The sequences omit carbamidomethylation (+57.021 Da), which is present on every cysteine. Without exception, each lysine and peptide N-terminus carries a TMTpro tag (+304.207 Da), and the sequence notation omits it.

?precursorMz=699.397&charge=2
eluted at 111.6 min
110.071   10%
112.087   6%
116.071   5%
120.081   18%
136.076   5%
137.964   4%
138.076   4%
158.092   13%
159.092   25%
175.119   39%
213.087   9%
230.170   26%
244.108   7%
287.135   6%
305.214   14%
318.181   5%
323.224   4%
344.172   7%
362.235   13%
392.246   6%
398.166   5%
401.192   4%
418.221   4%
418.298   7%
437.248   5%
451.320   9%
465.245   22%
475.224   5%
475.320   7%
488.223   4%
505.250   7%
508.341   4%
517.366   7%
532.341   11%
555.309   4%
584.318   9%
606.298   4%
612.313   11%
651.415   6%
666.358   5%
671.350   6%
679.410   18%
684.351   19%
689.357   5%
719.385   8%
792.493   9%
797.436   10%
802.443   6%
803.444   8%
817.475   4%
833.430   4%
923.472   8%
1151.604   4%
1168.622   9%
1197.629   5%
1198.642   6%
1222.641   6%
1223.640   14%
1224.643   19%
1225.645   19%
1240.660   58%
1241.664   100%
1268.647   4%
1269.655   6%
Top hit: GIGFLTSGWR
Posterior probability: 0.99
Other candidates: none close
Modified residues: only the fixed ones | Calculated mass: 1396.7788 Da | Backbone bonds with an ion: 8 of 9 | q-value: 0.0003 | Measured neutral mass: 1396.779 Da | Order not fixed by the main ion series: G8-W9
Peak labels: y1 175.119, Imm-W 159.092, Imm-F 120.081, b4 679.410, cleaved tag 305.214, b1 362.235, y1-NH3 158.092, b3 532.341, b5 792.493, y8 923.472, y6 719.385, b2 475.320, y2-NH3 344.172, y4 505.250, Imm-R-NH3 112.087, a4 651.415, internal IGF 318.181, y3 418.221, y3-NH3 401.192, y4-NH3 488.223, y5 606.298

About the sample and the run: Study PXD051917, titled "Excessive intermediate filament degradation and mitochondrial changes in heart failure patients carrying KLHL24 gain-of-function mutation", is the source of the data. Derived from Homo sapiens. Enzymatic digestion was performed using trypsin. The instrument in this experiment was Orbitrap Exploris 480; ions were fragmented by HCD.